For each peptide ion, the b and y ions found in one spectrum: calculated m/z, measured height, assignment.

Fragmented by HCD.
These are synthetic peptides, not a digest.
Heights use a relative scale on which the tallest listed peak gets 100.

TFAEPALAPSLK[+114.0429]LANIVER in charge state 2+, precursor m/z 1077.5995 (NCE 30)
(175.119,4) y1 / (249.123,19) b2 / (304.162,3) y2 / (320.160,22) b3 / (403.230,4) y3
(449.203,11) b4 / (516.314,1) y4 / (546.256,2) b5 / (617.293,7) b6 / (630.357,5) y5
(677.396,19) y11++ / (701.394,8) y6 / (712.915,7) y12++ / (730.377,10) b7 / (769.457,2) y13++
(801.414,12) b8 / (814.478,8) y7 / (853.502,41) y15++ / (1056.616,7) y8 / (1169.700,3) y9
(1256.732,5) y10 / (1353.785,100) y11 / (1424.822,33) y12 / (1537.906,8) y13 / (1608.943,3) y14
(1705.996,20) y15

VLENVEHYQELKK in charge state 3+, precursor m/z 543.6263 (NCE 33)
(147.113,14) y1 / (213.160,26) b2 / (275.208,11) y2 / (388.292,7) y3 / (456.245,3) b4
(473.261,7) y7++ / (517.334,4) y4 / (537.783,6) y8++ / (587.317,10) y9++ / (644.338,32) y10++
(645.393,4) y5 / (708.859,100) y11++ / (765.402,64) y12++ / (808.456,13) y6 / (945.515,16) y7
(1074.558,14) y8 / (1173.626,3) y9 / (1287.669,2) y10

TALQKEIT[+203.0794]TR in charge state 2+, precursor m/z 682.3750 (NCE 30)
(173.092,66) b2 / (175.119,8) y1 / (286.176,33) b3 / (414.235,24) b4 / (475.761,3) y6++
(539.791,13) y7++ / (580.294,29) y3 / (596.333,20) y8++ / (671.372,17) b6 / (693.378,36) y4
(784.456,11) b7 / (822.420,100) y5 / (950.515,97) y6 / (1078.574,49) y7 / (1191.658,14) y8

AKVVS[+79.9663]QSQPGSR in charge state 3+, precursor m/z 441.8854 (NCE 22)
(175.119,1) y1 / (200.139,11) b2 / (208.616,36) y4++ / (262.151,2) y2 / (299.208,5) b3
(319.172,9) y3 / (398.276,21) b4 / (416.225,100) y4 / (463.690,18) y8++ / (544.284,4) y5
(562.758,3) y10++ / (908.424,5) b8